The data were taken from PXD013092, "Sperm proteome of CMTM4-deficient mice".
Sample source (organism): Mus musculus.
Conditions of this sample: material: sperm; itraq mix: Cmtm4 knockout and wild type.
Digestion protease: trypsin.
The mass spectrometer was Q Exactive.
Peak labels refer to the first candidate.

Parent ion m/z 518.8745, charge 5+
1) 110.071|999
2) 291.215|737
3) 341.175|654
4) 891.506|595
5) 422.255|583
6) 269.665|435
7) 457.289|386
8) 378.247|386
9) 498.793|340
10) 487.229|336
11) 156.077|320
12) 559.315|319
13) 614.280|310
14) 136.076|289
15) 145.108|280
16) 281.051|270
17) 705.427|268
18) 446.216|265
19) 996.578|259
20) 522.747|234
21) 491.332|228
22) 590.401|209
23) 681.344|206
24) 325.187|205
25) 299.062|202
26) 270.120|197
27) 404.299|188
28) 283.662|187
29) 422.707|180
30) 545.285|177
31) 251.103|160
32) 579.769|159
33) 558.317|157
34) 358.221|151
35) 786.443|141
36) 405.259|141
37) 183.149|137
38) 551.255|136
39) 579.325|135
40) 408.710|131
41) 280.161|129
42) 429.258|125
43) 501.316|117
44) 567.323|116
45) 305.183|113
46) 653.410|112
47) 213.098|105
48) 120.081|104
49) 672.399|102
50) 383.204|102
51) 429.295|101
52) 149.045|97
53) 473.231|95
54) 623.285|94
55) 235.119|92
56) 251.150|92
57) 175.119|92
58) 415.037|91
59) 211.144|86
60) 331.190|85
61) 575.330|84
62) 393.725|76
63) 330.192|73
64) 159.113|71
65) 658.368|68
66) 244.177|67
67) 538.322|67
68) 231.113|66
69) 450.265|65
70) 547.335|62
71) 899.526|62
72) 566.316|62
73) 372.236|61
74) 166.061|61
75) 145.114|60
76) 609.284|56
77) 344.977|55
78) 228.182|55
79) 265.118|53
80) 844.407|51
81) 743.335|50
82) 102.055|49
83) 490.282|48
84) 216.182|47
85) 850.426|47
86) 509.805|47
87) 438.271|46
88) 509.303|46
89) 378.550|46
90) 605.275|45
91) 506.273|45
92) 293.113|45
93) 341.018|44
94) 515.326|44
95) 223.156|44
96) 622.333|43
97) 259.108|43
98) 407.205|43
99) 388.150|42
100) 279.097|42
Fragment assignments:
ion	m/z
y1	291.215
y2	422.255
y3	559.315
y3(2+)	280.161
y4	672.399
y5	786.443
y5(2+)	393.725
y6	899.526
y6(2+)	450.265
y7	996.578
y7(2+)	498.793
y8(2+)	567.323
y8(3+)	378.550
b1	244.177
b2	372.236
b3	429.258
b4	566.316
b4(2+)	283.662
b5	681.344
b5(2+)	341.175
b6	844.407
b6(2+)	422.707
b7(2+)	487.229
b8(2+)	522.747
b9(2+)	551.255
b10(2+)	579.769
b11(2+)	623.285
y7-NH3(2+)	490.282
b11-H2O(2+)	614.280
a1	216.182
a4	538.322
internal PL-CO	183.149
internal PL	211.144
internal IH-CO	223.156
internal HP	235.119
internal DY-CO	251.103
internal IH	251.150
internal YE-CO	265.118
internal DY	279.097
internal YE	293.113
internal PLN	325.187
internal PLNL	438.271
internal PLNLH	575.330
immonium E	102.055
immonium H	110.071
immonium Y	136.076
whole tag	145.108
Proposed peptide: (+144.10)-VQGHDYEAGGSVIHPLNLHMK(+144.10) [high, 99%]
Formula: C109[13C]6H180N32[15N]2O32S
Monoisotopic mass: 2589.3366 Da
Backbone bonds with an ion: 19 of 20
From protein: Prenylcysteine oxidase 1 (Pcyox1, Q9CQF9)
Location: 80-100
Precursor neutral mass: 2589.336 Da
Order taken from the database: V12-I13